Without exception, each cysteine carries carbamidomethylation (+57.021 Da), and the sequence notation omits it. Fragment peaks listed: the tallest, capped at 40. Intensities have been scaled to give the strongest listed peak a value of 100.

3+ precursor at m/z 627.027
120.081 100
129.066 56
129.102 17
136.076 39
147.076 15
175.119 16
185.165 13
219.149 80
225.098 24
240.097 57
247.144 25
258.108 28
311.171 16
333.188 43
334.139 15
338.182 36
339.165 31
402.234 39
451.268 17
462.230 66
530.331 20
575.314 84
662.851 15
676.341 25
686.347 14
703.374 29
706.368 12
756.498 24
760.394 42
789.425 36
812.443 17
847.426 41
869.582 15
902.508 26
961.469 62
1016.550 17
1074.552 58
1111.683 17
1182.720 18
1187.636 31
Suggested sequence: FVYSTVAGNAILIKPASK (0.90)
Modified residues: none; Monoisotopic mass: 1878.0615 Da; Intensity explained: 30%; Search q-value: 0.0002; Measured neutral mass: 1878.059 Da; Order not fixed by the main ion series: F1-V2, Y3-V6, G8-A10, P15-K18
Ion assignments:
120.08	imm. F
219.15	a2
402.23	y4
136.08	imm. Y
247.14	b2
756.50	y7
530.33	y5
1182.72	y12
1111.68	y11
129.10	y1-H2O
869.58	y8

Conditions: Experimental condition: organism: Metallosphaera javensis and Candidatus Micrarchaeota ARM-1; material: whole cells; treatment: co-culture with symbiont ARM-1. The proteins had been digested by trypsin. Which instrument and fragmentation? Orbitrap Exploris 480 and HCD.